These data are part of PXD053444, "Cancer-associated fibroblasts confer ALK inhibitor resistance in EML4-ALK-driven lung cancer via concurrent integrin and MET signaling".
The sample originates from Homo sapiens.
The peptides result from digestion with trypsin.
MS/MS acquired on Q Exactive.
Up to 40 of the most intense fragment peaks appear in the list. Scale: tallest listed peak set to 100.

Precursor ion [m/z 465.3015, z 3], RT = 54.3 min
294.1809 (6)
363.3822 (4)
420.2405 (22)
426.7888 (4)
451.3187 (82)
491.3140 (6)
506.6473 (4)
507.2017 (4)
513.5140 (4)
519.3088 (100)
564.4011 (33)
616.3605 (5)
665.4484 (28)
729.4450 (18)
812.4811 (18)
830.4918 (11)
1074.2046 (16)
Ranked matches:
- [TMTpro]-DVPLTIK[TMTpro] (very high)
Mods: a TMTpro tag on the N-terminus and a TMTpro tag on K7; Formula: C52[13C]14H114N10[15N]4O17; Calculated mass: 1392.8837 Da; Precursor mass error: -0.8 ppm; Explained intensity: 88%; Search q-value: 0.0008; Protein match: Lysosomal acid glucosylceramidase (GBA1, P04062); Location: 506-512; Observed mass: 1392.883 Da; Order not shown by the fragments: none
Fragment matches: 519.3088 is b2; 451.3187 is y1; 564.4011 is y2; 665.4484 is y3; 420.2405 is b1; 729.4450 is b4; 812.4811 is b5-H2O; 830.4918 is b5; 491.3140 is a2; 616.3605 is b3